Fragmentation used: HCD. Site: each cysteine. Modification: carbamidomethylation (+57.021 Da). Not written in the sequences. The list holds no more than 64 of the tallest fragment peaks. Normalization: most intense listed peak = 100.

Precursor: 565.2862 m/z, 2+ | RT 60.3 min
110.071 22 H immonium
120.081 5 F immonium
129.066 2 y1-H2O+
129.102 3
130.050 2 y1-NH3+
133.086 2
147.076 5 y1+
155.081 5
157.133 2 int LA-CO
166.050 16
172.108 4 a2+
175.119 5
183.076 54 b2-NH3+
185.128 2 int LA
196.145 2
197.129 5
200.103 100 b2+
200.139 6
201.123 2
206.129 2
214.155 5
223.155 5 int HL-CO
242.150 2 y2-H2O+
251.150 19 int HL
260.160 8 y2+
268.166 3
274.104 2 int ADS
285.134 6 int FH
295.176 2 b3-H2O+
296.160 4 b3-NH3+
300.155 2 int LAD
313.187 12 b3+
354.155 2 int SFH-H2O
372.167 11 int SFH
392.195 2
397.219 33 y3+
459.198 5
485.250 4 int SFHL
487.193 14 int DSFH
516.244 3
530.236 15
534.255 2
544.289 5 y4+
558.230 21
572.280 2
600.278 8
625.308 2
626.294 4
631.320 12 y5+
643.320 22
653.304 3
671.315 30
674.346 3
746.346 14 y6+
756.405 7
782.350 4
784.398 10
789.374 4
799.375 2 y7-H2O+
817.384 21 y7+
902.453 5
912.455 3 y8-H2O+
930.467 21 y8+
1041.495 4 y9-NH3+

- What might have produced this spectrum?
  #1 AQLADSFHLQ: very high

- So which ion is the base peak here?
  m/z 200.103, ion b2+, the first 2 residues (AQ), charge 1+.

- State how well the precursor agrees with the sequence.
  Calc. m/z 565.2855, error +1.3 ppm.